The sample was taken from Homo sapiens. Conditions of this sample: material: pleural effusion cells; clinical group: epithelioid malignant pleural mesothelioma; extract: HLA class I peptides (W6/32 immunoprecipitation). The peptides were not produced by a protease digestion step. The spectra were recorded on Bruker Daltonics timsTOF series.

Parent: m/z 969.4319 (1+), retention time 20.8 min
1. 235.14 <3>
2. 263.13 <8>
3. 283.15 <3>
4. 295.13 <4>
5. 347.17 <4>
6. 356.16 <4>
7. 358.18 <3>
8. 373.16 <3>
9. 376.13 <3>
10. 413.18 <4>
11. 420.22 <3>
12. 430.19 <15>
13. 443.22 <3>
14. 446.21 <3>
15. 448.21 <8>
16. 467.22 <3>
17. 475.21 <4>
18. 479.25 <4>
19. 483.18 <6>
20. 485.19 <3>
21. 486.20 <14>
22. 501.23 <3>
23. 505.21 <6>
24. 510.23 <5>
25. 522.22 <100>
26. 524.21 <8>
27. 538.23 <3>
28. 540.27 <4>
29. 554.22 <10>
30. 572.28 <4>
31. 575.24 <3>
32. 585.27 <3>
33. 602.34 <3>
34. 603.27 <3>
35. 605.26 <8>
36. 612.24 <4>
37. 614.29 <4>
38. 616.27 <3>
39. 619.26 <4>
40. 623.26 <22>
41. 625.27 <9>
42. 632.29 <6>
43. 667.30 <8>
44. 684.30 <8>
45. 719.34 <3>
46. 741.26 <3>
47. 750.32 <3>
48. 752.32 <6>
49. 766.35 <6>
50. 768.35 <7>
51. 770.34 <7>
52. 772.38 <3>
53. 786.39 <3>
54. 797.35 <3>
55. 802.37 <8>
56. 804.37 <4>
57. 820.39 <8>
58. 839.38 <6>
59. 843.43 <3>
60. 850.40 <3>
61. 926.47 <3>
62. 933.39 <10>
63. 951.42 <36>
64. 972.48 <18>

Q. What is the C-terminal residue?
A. The residue is methionine (M).

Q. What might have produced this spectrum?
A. QAFTPSSTM - 0.95

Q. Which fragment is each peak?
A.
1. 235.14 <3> ?
2. 263.13 <8> ?
3. 283.15 <3> ?
4. 295.13 <4> ?
5. 347.17 <4> b3
6. 356.16 <4> ?
7. 358.18 <3> ?
8. 373.16 <3> internal TPSS
9. 376.13 <3> ?
10. 413.18 <4> ?
11. 420.22 <3> a4
12. 430.19 <15> ?
13. 443.22 <3> ?
14. 446.21 <3> ?
15. 448.21 <8> b4
16. 467.22 <3> ?
17. 475.21 <4> ?
18. 479.25 <4> ?
19. 483.18 <6> ?
20. 485.19 <3> ?
21. 486.20 <14> ?
22. 501.23 <3> ?
23. 505.21 <6> ?
24. 510.23 <5> ?
25. 522.22 <100> y5
26. 524.21 <8> ?
27. 538.23 <3> ?
28. 540.27 <4> ?
29. 554.22 <10> ?
30. 572.28 <4> ?
31. 575.24 <3> ?
32. 585.27 <3> ?
33. 602.34 <3> ?
34. 603.27 <3> ?
35. 605.26 <8> y6-H2O
36. 612.24 <4> ?
37. 614.29 <4> b6-H2O
38. 616.27 <3> ?
39. 619.26 <4> ?
40. 623.26 <22> y6
41. 625.27 <9> ?
42. 632.29 <6> b6
43. 667.30 <8> ?
44. 684.30 <8> ?
45. 719.34 <3> b7
46. 741.26 <3> ?
47. 750.32 <3> ?
48. 752.32 <6> y7-H2O
49. 766.35 <6> ?
50. 768.35 <7> ?
51. 770.34 <7> y7
52. 772.38 <3> ?
53. 786.39 <3> ?
54. 797.35 <3> ?
55. 802.37 <8> b8-H2O
56. 804.37 <4> ?
57. 820.39 <8> b8
58. 839.38 <6> ?
59. 843.43 <3> ?
60. 850.40 <3> ?
61. 926.47 <3> ?
62. 933.39 <10> ?
63. 951.42 <36> parent-H2O
64. 972.48 <18> ?

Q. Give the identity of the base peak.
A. For m/z 522.22, the assignment is y5: the last 5 residues (PSSTM), charge 1+.

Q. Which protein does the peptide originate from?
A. Ubiquitin-associated protein 2-like (UBAP2L, Q14157), residues 422 to 430.